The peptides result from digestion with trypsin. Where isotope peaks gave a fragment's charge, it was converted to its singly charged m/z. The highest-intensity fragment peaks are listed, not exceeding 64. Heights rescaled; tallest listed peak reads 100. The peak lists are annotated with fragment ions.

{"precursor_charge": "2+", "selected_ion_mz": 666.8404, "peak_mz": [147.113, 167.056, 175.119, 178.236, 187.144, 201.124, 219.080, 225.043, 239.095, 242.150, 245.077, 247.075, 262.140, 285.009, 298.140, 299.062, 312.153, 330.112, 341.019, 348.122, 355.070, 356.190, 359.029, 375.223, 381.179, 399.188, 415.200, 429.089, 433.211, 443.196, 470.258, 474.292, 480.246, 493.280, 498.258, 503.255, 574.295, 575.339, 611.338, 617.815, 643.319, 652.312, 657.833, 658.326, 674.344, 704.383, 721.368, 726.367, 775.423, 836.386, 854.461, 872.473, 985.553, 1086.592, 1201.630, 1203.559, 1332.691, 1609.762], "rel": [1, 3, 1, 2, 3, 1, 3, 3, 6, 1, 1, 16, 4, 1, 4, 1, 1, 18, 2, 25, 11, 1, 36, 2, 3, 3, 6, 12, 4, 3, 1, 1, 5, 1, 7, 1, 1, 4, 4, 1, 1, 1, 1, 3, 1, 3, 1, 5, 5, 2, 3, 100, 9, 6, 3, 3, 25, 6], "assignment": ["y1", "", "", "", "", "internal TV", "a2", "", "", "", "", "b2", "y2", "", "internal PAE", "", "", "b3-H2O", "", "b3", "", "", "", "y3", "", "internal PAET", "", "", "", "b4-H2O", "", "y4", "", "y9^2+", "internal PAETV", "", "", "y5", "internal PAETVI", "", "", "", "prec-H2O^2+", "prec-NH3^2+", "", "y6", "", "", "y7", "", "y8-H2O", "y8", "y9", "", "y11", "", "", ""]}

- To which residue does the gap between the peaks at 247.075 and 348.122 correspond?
  gap=101.047; residue=threonine (T); residue mass=101.048

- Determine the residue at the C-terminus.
  Lysine, symbol K.

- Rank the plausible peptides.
  - MDTLPAETVIDK (0.99)

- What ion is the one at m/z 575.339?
  The ion observed at m/z 575.339 is y5. It represents the last 5 residues (TVIDK), charge 1+.

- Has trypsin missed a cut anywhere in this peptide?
  No, none.

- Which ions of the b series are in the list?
  b2 and b3.

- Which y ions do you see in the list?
  y1, y2, y3, y4, y5, y6, y7, y8, y9 and y11.